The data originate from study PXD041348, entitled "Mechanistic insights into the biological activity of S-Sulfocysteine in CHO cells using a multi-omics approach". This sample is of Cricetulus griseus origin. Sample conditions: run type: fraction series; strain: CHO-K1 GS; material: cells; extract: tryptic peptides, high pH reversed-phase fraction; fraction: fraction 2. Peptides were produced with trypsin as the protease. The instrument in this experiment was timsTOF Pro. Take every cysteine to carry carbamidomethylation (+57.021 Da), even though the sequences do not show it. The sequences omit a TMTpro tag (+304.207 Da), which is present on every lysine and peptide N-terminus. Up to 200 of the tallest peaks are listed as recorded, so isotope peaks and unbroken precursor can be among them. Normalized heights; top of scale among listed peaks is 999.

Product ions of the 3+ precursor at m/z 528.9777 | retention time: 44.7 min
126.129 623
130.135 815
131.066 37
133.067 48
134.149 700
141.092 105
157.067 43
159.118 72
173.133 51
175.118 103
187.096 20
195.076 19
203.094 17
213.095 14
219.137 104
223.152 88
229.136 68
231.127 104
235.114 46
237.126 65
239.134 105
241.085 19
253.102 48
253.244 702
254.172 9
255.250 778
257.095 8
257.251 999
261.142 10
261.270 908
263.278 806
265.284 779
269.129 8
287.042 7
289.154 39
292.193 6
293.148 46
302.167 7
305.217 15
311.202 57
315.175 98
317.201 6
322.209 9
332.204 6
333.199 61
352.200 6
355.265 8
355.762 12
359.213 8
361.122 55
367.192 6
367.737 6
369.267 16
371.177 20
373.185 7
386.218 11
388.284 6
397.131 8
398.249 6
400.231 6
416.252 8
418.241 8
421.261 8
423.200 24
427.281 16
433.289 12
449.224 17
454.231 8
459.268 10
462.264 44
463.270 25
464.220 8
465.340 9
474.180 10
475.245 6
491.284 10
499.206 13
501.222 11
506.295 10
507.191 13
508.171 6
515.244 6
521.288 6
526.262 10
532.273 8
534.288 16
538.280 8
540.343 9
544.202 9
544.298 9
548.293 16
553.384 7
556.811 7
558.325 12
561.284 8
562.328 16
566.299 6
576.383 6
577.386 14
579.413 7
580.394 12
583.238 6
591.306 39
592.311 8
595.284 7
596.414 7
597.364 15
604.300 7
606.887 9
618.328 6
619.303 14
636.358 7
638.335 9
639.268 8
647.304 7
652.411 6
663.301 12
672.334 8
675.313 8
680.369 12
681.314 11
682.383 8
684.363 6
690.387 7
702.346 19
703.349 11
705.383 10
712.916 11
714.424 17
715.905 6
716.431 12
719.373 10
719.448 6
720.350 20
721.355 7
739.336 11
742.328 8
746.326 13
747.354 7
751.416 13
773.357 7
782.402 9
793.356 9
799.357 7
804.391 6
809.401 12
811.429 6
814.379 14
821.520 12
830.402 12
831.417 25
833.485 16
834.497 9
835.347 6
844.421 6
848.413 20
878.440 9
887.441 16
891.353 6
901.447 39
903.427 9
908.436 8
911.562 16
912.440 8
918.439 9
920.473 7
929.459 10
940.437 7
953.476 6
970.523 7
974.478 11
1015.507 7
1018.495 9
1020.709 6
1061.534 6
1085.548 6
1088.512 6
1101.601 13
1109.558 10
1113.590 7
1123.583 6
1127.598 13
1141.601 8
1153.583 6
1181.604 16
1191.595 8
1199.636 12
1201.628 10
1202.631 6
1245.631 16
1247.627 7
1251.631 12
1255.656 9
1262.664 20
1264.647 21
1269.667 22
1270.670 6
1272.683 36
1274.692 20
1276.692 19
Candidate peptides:
- KQEESSLR: 0.90
Error: -1.0 ppm
Bond coverage: 5 of 7
Species: Cricetulus griseus
Neutral mass: 1583.911 Da
Explained peaks:
- 126.13: tag reporter
- 130.14: tag reporter
- 134.15: tag reporter
- 175.12: y1
- 433.29: b2++
- 462.26: y4
- 463.27: y4 M+1
- 562.33: b4++
- 591.31: y5
- 592.31: y5 M+1
- 702.35: y6-H2O
- 703.35: y6-H2O M+1
- 720.35: y6
- 721.36: y6 M+1
- 830.40: y7-H2O
- 848.41: y7